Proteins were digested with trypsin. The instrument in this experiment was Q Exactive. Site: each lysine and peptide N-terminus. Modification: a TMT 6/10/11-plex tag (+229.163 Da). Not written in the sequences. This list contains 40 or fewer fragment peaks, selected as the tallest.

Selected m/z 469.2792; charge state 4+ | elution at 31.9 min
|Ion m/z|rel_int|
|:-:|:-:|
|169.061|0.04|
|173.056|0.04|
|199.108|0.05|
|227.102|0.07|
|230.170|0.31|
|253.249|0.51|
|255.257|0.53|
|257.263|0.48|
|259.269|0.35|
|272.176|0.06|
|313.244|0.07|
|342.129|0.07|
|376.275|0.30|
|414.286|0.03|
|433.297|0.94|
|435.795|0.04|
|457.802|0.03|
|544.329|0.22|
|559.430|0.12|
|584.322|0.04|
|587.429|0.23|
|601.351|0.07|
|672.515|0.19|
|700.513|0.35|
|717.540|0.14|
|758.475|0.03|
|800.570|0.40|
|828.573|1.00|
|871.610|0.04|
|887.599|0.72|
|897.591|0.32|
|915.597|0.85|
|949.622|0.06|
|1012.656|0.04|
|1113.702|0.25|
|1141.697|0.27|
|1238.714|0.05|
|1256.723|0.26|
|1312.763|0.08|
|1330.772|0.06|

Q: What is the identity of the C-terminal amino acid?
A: Lysine, written K.

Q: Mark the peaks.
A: y1 +K = 376.275 | y2 +G = 433.297 | b1 +K = 587.429 | b2 +L = 700.513 | b3 +Q = 828.573 | b4 +S = 915.597 | b5 +P = 1012.656 | b6 +E = 1141.697 | b7 +D = 1256.723 | y3-NH3 = 544.329 | y4-NH3 = 601.351 | b4-H2O = 897.591 | b7-H2O = 1238.714 | a1 = 559.430 | a2 = 672.515 | a3 = 800.570 | a6 = 1113.702 | internal DG = 173.056 | internal PE-CO = 199.108 | internal PE = 227.102 | internal PED = 342.129 | cleaved tag = 230.170

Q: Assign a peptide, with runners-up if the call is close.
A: KLQSPEDGQGK (0.99)

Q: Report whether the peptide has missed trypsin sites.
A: Missed cleavages: 1; C-terminal to K1.